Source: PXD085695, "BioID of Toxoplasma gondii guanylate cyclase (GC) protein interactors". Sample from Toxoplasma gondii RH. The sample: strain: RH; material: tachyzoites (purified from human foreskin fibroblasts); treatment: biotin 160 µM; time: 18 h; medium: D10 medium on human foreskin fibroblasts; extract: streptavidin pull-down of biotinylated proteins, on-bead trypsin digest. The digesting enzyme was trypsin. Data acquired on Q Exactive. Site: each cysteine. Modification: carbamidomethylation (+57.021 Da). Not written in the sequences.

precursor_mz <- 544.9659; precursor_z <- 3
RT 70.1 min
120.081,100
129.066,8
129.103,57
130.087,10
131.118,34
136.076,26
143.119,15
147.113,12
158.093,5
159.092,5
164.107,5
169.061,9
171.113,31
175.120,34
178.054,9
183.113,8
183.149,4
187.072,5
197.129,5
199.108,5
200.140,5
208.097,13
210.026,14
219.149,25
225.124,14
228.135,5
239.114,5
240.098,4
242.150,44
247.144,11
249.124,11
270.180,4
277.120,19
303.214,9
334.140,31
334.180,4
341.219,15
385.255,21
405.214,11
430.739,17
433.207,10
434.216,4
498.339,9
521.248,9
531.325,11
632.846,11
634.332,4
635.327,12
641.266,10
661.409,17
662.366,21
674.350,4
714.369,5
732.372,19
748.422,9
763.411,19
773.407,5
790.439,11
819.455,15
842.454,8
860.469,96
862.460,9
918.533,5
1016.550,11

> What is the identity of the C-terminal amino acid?
K, lysine.

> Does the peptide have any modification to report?
None to report.

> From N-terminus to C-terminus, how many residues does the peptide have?
The peptide has 14 residues.

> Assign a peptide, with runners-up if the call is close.
LQVFEGVPTMVERK
Posterior probability: 99%
Other candidates: none

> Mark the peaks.
120.081  immonium F
129.103  y1-H2O+
130.087  y1-NH3+
147.113  y1+
225.124  b2-NH3+
242.150  b2+
303.214  y2+
334.140  FEG internal
341.219  b3+
430.739  y7++
433.207  VFEG internal
531.325  y4+
662.366  y5+
674.350  b6+
763.411  y6+
842.454  y7-H2O+
860.469  y7+
1016.550  y9+